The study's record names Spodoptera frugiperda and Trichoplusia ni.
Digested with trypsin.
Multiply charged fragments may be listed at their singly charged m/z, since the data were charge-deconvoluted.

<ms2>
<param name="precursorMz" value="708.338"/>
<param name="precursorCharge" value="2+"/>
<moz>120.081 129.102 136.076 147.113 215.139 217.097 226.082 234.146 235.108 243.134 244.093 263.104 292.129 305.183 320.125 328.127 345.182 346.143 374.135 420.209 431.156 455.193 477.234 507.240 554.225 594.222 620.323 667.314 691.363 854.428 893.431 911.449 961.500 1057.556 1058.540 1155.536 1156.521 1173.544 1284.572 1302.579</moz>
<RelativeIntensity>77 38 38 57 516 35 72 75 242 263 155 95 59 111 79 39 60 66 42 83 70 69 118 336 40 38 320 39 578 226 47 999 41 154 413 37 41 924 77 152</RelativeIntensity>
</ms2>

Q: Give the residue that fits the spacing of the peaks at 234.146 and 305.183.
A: The peaks are 71.037 apart, matching alanine (A) with residue mass 71.037.

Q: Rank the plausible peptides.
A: LEN[+0.9840]FGYALSDASK 98%

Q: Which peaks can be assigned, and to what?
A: {"120.08": "imm. F", "129.10": "y1-H2O", "136.08": "imm. Y", "147.11": "y1", "215.14": "a2", "234.15": "y2", "235.11": "int YA", "243.13": "b2", "263.10": "int N[+0.9840]F", "292.13": "int GYA", "305.18": "y3", "320.13": "int N[+0.9840]FG", "420.21": "y4", "507.24": "y5", "620.32": "y6", "691.36": "y7", "854.43": "y8", "893.43": "y9-H2O", "911.45": "y9", "1155.54": "y11-H2O", "1156.52": "y11-NH3", "1173.54": "y11", "1284.57": "y12-H2O", "1302.58": "y12"}